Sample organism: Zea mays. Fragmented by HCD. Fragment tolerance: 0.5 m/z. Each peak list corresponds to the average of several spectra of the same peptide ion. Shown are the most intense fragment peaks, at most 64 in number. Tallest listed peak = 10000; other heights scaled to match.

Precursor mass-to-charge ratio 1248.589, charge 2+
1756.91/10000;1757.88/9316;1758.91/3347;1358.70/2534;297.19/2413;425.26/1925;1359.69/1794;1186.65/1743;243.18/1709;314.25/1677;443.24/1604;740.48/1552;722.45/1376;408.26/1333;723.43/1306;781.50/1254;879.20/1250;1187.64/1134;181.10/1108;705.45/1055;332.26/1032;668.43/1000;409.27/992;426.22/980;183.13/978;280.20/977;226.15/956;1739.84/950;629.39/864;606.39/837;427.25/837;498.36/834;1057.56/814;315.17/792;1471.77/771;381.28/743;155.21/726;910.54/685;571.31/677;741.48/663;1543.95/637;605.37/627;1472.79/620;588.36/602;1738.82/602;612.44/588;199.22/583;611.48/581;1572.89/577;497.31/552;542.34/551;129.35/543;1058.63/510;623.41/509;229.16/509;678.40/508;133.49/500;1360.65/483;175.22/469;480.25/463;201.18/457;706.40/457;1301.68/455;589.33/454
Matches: {"EANQPTVPSTIGDEFEINTFMR": "99%"}
Molecular formula: C108H166N28O38S; Calculated mass: 2495.1639 Da; Bonds covered: 14 of 21
Fragment annotation:
* 175.22 = y1
* 183.13 = b2-H2O
* 201.18 = b2
* 297.19 = b3-H2O
* 315.17 = b3
* 425.26 = b4-H2O
* 443.24 = b4
* 623.41 = b6-H2O
* 668.43 = y5
* 722.45 = b7-H2O
* 740.48 = b7
* 741.48 = b7 isotope
* 781.50 = y6
* 879.20 = y15 2+
* 910.54 = y7
* 1057.56 = y8
* 1058.63 = y8 isotope
* 1186.65 = y9
* 1187.64 = y9 isotope
* 1301.68 = y10
* 1358.70 = y11
* 1359.69 = y11 isotope
* 1471.77 = y12
* 1472.79 = y12 isotope
* 1572.89 = y13
* 1738.82 = y15-H2O
* 1739.84 = y15-NH3
* 1756.91 = y15
* 1757.88 = y15 isotope